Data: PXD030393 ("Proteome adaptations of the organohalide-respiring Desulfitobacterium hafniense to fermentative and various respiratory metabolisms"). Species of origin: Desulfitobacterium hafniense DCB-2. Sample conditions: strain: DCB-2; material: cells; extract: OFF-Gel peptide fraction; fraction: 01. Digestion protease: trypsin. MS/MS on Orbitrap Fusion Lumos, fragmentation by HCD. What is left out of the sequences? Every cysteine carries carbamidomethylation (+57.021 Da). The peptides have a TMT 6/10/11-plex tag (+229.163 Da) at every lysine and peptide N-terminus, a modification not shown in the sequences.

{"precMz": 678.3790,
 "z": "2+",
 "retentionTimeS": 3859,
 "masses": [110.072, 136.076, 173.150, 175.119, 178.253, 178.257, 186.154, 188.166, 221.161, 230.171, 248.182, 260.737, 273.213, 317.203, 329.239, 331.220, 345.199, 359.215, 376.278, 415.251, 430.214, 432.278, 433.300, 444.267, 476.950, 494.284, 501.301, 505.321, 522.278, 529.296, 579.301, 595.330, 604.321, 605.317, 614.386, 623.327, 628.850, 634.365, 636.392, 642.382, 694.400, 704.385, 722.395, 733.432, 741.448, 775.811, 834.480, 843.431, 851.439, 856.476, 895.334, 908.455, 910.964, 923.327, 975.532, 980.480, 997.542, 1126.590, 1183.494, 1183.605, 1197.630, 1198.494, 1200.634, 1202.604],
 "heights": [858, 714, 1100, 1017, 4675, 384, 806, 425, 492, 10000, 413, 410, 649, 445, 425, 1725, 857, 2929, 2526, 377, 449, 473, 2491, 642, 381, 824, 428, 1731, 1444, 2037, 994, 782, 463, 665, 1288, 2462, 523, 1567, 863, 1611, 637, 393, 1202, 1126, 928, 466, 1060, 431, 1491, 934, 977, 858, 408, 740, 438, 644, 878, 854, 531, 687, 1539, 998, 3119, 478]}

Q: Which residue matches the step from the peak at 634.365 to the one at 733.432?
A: Taking the difference yields 99.067, in agreement with valine (V), residue mass 99.068.

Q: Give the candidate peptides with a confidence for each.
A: EYTVEEK 99%

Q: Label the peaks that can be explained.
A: 376.28 is y1 | 505.32 is y2 | 634.37 is y3 | 733.43 is y4 | 834.48 is y5 | 997.54 is y6 | 359.22 is b1 | 522.28 is b2 | 623.33 is b3 | 722.40 is b4 | 851.44 is b5 | 980.48 is b6 | 605.32 is b3-H2O | 704.39 is b4-H2O | 331.22 is a1 | 494.28 is a2 | 595.33 is a3 | 694.40 is a4 | 136.08 is immonium Y | 230.17 is whole tag

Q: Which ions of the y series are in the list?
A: y1, y2, y3, y4, y5 and y6.